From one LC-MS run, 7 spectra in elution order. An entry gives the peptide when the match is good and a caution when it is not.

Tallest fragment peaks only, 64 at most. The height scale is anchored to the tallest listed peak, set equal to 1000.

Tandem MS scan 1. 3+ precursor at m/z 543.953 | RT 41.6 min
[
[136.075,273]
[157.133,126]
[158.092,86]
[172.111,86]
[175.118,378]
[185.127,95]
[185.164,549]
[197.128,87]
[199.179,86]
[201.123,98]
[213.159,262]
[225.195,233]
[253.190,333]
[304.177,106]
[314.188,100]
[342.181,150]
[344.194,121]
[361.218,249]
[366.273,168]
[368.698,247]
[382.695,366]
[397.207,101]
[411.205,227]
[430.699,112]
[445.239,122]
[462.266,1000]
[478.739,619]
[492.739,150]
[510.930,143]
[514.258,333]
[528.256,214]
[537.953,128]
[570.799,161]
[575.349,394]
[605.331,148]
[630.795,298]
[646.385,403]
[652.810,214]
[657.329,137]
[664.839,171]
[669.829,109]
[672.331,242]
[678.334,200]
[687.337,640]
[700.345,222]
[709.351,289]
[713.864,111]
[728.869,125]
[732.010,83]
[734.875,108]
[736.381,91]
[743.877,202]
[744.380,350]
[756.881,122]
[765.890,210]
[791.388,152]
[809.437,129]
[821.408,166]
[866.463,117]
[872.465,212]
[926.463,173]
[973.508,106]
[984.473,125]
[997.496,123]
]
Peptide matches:
* VLLSALEGYAITSVR with a calcium ion in place of two protons (+37.947 Da); the site is not settled, very likely
Peak annotations:
[
[136.075,273] Y immonium
[157.133,126] AL-CO internal
[158.092,86] y1-NH3
[172.111,86] ?
[175.118,378] y1
[185.127,95] AL internal
[185.164,549] a2
[197.128,87] ?
[199.179,86] ?
[201.123,98] LS internal
[213.159,262] b2
[225.195,233] ?
[253.190,333] ?
[304.177,106] ?
[314.188,100] ?
[342.181,150] ?
[344.194,121] y3-NH3
[361.218,249] y3
[366.273,168] ?
[368.698,247] ?
[382.695,366] ?
[397.207,101] ?
[411.205,227] ?
[430.699,112] ?
[445.239,122] y4-NH3
[462.266,1000] y4
[478.739,619] ?
[492.739,150] ?
[510.930,143] y14³⁺
[514.258,333] ?
[528.256,214] ?
[537.953,128] precursor-H2O³⁺
[570.799,161] ?
[575.349,394] y5
[605.331,148] ?
[630.795,298] ?
[646.385,403] y6
[652.810,214] y12²⁺
[657.329,137] ?
[664.839,171] ?
[669.829,109] ?
[672.331,242] ?
[678.334,200] ?
[687.337,640] ?
[700.345,222] y13-H2O²⁺
[709.351,289] y13²⁺
[713.864,111] ?
[728.869,125] ?
[732.010,83] ?
[734.875,108] ?
[736.381,91] ?
[743.877,202] ?
[744.380,350] ?
[756.881,122] y14-H2O²⁺
[765.890,210] y14²⁺
[791.388,152] ?
[809.437,129] ?
[821.408,166] b8
[866.463,117] y8
[872.465,212] ?
[926.463,173] ?
[973.508,106] ?
[984.473,125] b9
[997.496,123] ?
]

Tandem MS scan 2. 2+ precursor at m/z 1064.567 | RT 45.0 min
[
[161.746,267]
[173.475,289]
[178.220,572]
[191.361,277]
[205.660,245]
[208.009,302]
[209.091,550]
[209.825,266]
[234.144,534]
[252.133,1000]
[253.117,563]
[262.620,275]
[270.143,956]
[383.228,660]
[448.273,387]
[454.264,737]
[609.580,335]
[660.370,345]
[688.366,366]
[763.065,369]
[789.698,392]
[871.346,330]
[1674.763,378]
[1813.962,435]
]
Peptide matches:
* (+26.02)-DKIAAYQTLYTC(+57.02)LLTISK, toss-up
Peak annotations:
[
[161.746,267] ?
[173.475,289] ?
[178.220,572] ?
[191.361,277] ?
[205.660,245] ?
[208.009,302] ?
[209.091,550] ?
[209.825,266] ?
[234.144,534] y2
[252.133,1000] b2-H2O
[253.117,563] b2-NH3
[262.620,275] ?
[270.143,956] b2
[383.228,660] b3
[448.273,387] y4
[454.264,737] b4
[609.580,335] ?
[660.370,345] a6
[688.366,366] b6
[763.065,369] ?
[789.698,392] ?
[871.346,330] ?
[1674.763,378] ?
[1813.962,435] ?
]

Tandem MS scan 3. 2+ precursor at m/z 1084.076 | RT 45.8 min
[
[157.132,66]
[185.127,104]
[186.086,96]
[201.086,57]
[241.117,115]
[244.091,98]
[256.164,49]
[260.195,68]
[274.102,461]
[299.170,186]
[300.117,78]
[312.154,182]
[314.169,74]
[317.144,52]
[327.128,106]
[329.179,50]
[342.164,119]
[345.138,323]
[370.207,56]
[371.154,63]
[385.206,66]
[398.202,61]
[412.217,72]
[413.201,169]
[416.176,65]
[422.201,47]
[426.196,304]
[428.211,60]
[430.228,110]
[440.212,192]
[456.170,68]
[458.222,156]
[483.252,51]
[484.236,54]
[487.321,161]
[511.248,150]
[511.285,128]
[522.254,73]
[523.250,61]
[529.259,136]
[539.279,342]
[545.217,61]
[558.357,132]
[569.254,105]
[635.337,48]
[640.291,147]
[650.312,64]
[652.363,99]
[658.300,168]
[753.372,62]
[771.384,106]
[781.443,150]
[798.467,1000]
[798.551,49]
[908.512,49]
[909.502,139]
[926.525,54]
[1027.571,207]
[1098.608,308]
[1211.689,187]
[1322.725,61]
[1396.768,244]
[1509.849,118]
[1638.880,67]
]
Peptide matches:
* TGDALAELGQLATQPE(+14.02)ANIIK, very likely
Peak annotations:
[
[157.132,66] AL-CO internal
[185.127,104] AL internal
[186.086,96] GQ internal
[201.086,57] AE internal
[241.117,115] PE(+14.02) internal
[244.091,98] GDA internal
[256.164,49] ALA internal
[260.195,68] y2
[274.102,461] b3
[299.170,186] LGQ internal
[300.117,78] ?
[312.154,182] PE(+14.02)A internal
[314.169,74] LAE internal
[317.144,52] a4
[327.128,106] b4-H2O
[329.179,50] ?
[342.164,119] ?
[345.138,323] b4
[370.207,56] GQLA internal
[371.154,63] ?
[385.206,66] ALAE internal
[398.202,61] ATQP internal
[412.217,72] ?
[413.201,169] ?
[416.176,65] ?
[422.201,47] ?
[426.196,304] PE(+14.02)AN internal
[428.211,60] ELGQ internal
[430.228,110] a5
[440.212,192] b5-H2O
[456.170,68] ?
[458.222,156] b5
[483.252,51] ?
[484.236,54] ?
[487.321,161] y4
[511.248,150] b6-H2O
[511.285,128] ?
[522.254,73] ?
[523.250,61] ?
[529.259,136] b6
[539.279,342] PE(+14.02)ANI internal
[545.217,61] ?
[558.357,132] y5
[569.254,105] ?
[635.337,48] ?
[640.291,147] b7-H2O
[650.312,64] ?
[652.363,99] PE(+14.02)ANII internal
[658.300,168] b7
[753.372,62] b8-H2O
[771.384,106] b8
[781.443,150] y7-NH3
[798.467,1000] y7
[798.551,49] ?
[908.512,49] y8-H2O
[909.502,139] y8-NH3
[926.525,54] y8
[1027.571,207] y9
[1098.608,308] y10
[1211.689,187] y11
[1322.725,61] y12-NH3
[1396.768,244] y13
[1509.849,118] y14
[1638.880,67] ?
]

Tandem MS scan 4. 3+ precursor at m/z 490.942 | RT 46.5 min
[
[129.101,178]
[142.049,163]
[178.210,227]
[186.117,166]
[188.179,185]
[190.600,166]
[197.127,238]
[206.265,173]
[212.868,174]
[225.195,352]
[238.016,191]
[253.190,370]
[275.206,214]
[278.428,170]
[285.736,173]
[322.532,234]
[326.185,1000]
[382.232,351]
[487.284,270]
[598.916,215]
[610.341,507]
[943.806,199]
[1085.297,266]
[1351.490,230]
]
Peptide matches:
* (+26.02)-LLELDLFNPDKK, toss-up
Peak annotations:
[
[129.101,178] y1-H2O
[142.049,163] ?
[178.210,227] ?
[186.117,166] ?
[188.179,185] ?
[190.600,166] ?
[197.127,238] ?
[206.265,173] ?
[212.868,174] ?
[225.195,352] a2
[238.016,191] ?
[253.190,370] b2
[275.206,214] y2
[278.428,170] ?
[285.736,173] ?
[322.532,234] ?
[326.185,1000] ?
[382.232,351] b3
[487.284,270] y4
[598.916,215] ?
[610.341,507] b5
[943.806,199] ?
[1085.297,266] ?
[1351.490,230] ?
]

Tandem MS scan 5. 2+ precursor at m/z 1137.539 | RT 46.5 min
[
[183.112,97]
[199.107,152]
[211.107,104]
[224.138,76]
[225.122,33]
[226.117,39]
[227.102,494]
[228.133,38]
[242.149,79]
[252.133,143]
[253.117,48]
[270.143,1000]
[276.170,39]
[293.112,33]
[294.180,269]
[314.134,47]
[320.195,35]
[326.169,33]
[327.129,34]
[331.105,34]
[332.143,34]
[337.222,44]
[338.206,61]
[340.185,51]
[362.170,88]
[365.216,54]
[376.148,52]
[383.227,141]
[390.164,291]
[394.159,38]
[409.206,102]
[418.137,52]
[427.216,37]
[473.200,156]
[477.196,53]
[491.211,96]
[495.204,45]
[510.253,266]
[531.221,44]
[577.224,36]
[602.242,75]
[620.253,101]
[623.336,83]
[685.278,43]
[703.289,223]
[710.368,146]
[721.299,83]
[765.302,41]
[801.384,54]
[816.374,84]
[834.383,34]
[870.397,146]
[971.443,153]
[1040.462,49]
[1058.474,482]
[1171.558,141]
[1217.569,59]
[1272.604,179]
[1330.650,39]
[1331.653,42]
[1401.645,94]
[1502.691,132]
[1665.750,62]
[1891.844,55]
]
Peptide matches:
* (+42.01)-LNLPEYTETISTC(+57.02)SITDFK, likely
Peak annotations:
[
[183.112,97] ?
[199.107,152] PE-CO internal
[211.107,104] ?
[224.138,76] ?
[225.122,33] ?
[226.117,39] ?
[227.102,494] PE internal
[228.133,38] NL internal
[242.149,79] a2
[252.133,143] b2-H2O
[253.117,48] b2-NH3
[270.143,1000] b2
[276.170,39] y2-H2O
[293.112,33] EY internal
[294.180,269] y2
[314.134,47] TET-H2O internal
[320.195,35] ?
[326.169,33] ?
[327.129,34] ?
[331.105,34] ?
[332.143,34] TET internal
[337.222,44] ?
[338.206,61] ?
[340.185,51] LPE internal
[362.170,88] ?
[365.216,54] b3-H2O
[376.148,52] EYT-H2O internal
[383.227,141] b3
[390.164,291] PEY internal
[394.159,38] EYT internal
[409.206,102] y3
[418.137,52] ?
[427.216,37] ?
[473.200,156] ?
[477.196,53] ?
[491.211,96] PEYT internal
[495.204,45] YTET internal
[510.253,266] y4
[531.221,44] ?
[577.224,36] ?
[602.242,75] ?
[620.253,101] PEYTE internal
[623.336,83] y5
[685.278,43] ?
[703.289,223] ?
[710.368,146] y6
[721.299,83] PEYTET internal
[765.302,41] ?
[801.384,54] ?
[816.374,84] ?
[834.383,34] ?
[870.397,146] y7
[971.443,153] y8
[1040.462,49] y9-H2O
[1058.474,482] y9
[1171.558,141] y10
[1217.569,59] ?
[1272.604,179] y11
[1330.650,39] ?
[1331.653,42] ?
[1401.645,94] y12
[1502.691,132] y13
[1665.750,62] y14
[1891.844,55] y16
]

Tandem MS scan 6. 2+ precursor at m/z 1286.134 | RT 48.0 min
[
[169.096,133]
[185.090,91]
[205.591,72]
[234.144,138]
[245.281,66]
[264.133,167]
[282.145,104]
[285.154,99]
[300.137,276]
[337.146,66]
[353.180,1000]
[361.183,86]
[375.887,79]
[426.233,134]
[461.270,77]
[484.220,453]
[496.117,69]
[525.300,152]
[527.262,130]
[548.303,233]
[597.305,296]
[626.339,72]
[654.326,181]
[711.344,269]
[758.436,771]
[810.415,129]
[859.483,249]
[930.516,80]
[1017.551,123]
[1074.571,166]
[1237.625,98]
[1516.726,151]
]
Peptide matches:
* (+26.02)-ASPAMLGGVFVDYYGSATPLSQVSK, very likely
Peak annotations:
[
[169.096,133] PA internal
[185.090,91] b2
[205.591,72] ?
[234.144,138] y2
[245.281,66] ?
[264.133,167] b3-H2O
[282.145,104] b3
[285.154,99] ?
[300.137,276] PAM internal
[337.146,66] ?
[353.180,1000] b4
[361.183,86] GGVF internal
[375.887,79] ?
[426.233,134] PLSQ internal
[461.270,77] y4
[484.220,453] b5
[496.117,69] ?
[525.300,152] PLSQV internal
[527.262,130] PAMLGG internal
[548.303,233] y5
[597.305,296] b6
[626.339,72] ?
[654.326,181] b7
[711.344,269] b8
[758.436,771] y7
[810.415,129] b9
[859.483,249] y8
[930.516,80] y9
[1017.551,123] y10
[1074.571,166] y11
[1237.625,98] y12
[1516.726,151] ?
]

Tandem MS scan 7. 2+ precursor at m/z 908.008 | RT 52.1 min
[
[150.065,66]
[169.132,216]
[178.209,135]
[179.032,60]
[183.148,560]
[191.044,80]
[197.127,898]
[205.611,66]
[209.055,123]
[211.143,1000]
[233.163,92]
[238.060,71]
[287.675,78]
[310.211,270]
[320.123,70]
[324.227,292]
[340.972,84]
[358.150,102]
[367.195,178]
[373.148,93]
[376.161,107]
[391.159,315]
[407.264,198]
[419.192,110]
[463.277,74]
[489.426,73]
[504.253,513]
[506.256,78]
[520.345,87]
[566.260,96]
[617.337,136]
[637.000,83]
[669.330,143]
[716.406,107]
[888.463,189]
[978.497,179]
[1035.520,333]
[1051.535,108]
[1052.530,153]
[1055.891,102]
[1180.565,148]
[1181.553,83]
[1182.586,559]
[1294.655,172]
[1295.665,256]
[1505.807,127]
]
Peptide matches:
* (+26.02)-LGIPLIFGFDVIHGYK, likely
Peak annotations:
[
[150.065,66] ?
[169.132,216] a2
[178.209,135] ?
[179.032,60] ?
[183.148,560] IP-CO internal
[191.044,80] ?
[197.127,898] b2
[205.611,66] ?
[209.055,123] ?
[211.143,1000] IP internal
[233.163,92] ?
[238.060,71] ?
[287.675,78] ?
[310.211,270] b3
[320.123,70] GFD internal
[324.227,292] IPL internal
[340.972,84] ?
[358.150,102] HGY internal
[367.195,178] y3
[373.148,93] ?
[376.161,107] ?
[391.159,315] ?
[407.264,198] b4
[419.192,110] GFDV internal
[463.277,74] ?
[489.426,73] ?
[504.253,513] y4
[506.256,78] ?
[520.345,87] b5
[566.260,96] ?
[617.337,136] y5
[637.000,83] ?
[669.330,143] ?
[716.406,107] y6
[888.463,189] ?
[978.497,179] y8
[1035.520,333] y9
[1051.535,108] ?
[1052.530,153] ?
[1055.891,102] ?
[1180.565,148] ?
[1181.553,83] ?
[1182.586,559] y10
[1294.655,172] ?
[1295.665,256] y11
[1505.807,127] y13
]

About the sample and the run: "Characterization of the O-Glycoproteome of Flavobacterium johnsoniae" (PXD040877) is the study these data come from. Derived from Flavobacterium johnsoniae UW101. The sample: strain: UW101; material: soluble fraction; extract: SDS-PAGE gel bands, trypsin digest. The digesting enzyme was trypsin. The measurements were made on Orbitrap Fusion Lumos.